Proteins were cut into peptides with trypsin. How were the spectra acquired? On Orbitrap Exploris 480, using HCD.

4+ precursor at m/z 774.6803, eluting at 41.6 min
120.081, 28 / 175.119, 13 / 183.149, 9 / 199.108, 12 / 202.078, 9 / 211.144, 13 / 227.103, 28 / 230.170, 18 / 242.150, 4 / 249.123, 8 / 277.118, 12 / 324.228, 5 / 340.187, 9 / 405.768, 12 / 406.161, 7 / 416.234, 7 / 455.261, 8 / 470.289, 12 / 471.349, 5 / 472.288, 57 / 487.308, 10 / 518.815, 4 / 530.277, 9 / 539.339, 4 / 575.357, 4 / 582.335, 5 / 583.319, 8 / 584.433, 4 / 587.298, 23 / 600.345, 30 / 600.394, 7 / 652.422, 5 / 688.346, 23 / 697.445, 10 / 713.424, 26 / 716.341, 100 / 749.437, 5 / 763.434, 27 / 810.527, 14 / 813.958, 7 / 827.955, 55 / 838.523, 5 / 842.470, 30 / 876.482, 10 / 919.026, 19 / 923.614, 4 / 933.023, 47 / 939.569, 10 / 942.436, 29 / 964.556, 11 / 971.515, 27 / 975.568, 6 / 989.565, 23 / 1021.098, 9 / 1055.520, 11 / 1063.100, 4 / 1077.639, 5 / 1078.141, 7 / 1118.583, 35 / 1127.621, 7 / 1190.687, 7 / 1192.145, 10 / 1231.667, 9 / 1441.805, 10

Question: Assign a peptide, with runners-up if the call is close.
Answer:
#1 [TMT6plex]-GENGEPELIK[TMT6plex]EPLIFEEIQPTVR, very strong, 99%

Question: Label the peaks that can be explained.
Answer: 120.081 immonium F, 175.119 y1, 183.149 internal PL-CO, 199.108 internal PT, 211.144 internal PL, 227.103 internal EP, 230.170 tag ion, 242.150 internal IQ, 249.123 internal FE-CO, 277.118 internal FE, 324.228 internal PLI, 340.187 internal PEL, 406.161 internal FEE, 416.234 b2, 455.261 y4-NH3, 471.349 internal IK[TMT6plex], 472.288 y4, 487.308 internal K[TMT6plex]E, 530.277 b3, 582.335 y5-H2O, 583.319 y5-NH3, 584.433 internal LIK[TMT6plex], 587.298 b4, 600.345 y5, 600.394 internal IK[TMT6plex]E, 688.346 a5, 697.445 internal IK[TMT6plex]EP, 713.424 y6, 716.341 b5, 763.434 b10++, 810.527 internal PELIK[TMT6plex], 827.955 b11++, 842.470 y7, 876.482 b12++, 933.023 b13++, 939.569 internal PELIK[TMT6plex]E, 942.436 b7, 964.556 y14++, 971.515 y8, 989.565 b14++, 1021.098 y15++, 1055.520 b8, 1063.100 b15++, 1077.639 y16++, 1078.141 y16++ 13C, 1118.583 y9, 1127.621 b16++, 1190.687 y18++, 1192.145 b17++, 1231.667 y10, 1441.805 y12

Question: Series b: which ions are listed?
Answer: b2, b3, b4, b5, b7, b8, b10, b11, b12, b13, b14, b15, b16 and b17.

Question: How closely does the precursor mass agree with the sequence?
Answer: Error in ppm: -1.1 (calculated m/z 774.6812).

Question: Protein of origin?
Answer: succinate dehydrogenase (EU348_04610, A0A411DJG2, Chryseobacterium indologenes), residues 613 to 635.